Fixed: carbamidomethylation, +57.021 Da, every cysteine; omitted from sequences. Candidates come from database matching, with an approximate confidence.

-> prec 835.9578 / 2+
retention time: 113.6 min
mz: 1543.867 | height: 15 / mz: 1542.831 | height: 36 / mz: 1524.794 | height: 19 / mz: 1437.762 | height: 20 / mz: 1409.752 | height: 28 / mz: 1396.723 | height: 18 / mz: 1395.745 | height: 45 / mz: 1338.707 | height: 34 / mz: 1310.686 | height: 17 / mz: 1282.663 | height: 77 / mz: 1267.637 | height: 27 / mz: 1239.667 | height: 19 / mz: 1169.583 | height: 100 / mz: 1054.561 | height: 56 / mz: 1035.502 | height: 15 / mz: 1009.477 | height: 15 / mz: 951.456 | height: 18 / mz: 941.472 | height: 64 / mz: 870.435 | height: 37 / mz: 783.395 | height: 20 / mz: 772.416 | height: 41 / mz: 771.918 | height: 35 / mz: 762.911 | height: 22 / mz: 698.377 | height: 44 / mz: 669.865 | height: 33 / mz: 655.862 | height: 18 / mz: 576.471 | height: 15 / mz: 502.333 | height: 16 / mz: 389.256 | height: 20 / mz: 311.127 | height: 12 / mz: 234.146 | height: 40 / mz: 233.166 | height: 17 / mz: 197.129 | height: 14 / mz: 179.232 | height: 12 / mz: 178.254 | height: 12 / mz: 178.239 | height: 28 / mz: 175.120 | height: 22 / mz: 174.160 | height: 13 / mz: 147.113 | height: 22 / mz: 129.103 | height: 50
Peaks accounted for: -
Assignment: unidentified
Precursor neutral mass: 1669.901 Da

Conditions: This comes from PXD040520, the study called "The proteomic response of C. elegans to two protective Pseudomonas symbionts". Species of origin: Caenorhabditis elegans. Sample details: material: whole body; genotype: wild type; treatment: Pseudomonas lurida MYb11; time: 12 h post L4 (young adult); medium: peptone-free medium plates. The protein sample was treated with trypsin for digestion. How were the spectra acquired? On Orbitrap Fusion Lumos, using HCD.